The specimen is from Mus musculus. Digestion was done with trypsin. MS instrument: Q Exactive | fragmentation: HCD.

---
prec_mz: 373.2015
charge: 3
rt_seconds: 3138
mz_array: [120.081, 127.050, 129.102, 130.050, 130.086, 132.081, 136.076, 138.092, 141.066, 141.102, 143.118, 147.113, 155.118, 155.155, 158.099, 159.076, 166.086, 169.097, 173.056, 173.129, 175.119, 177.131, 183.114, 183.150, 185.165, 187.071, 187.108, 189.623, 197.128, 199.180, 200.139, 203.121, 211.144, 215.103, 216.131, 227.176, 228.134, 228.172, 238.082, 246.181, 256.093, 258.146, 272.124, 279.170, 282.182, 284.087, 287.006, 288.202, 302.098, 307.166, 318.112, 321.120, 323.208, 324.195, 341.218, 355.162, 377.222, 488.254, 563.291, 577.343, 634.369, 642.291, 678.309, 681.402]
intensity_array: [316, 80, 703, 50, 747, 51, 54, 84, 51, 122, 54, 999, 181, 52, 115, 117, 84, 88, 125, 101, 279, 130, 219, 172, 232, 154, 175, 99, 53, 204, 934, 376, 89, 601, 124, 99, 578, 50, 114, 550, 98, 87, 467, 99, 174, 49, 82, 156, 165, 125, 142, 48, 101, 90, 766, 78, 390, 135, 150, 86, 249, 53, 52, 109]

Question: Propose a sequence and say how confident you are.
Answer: NLLVDGEMVK [very strong]

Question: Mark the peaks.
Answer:
ion	m/z
y1-H2O	129.102
y1-NH3	130.086
y1	147.113
GE-CO internal	159.076
DG internal	173.056
GE internal	187.071
VD-CO internal	187.108
LL-CO internal	199.180
a2	200.139
VD internal	215.103
LL internal	227.176
b2	228.134
y2-H2O	228.172
y2	246.181
VDG internal	272.124
DGE-H2O internal	284.087
DGE internal	302.098
GEM internal	318.112
b3-H2O	323.208
b3-NH3	324.195
b3	341.218
y3	377.222
y4-H2O	488.254
y5	563.291
y6	678.309

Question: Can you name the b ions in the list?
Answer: b2 and b3.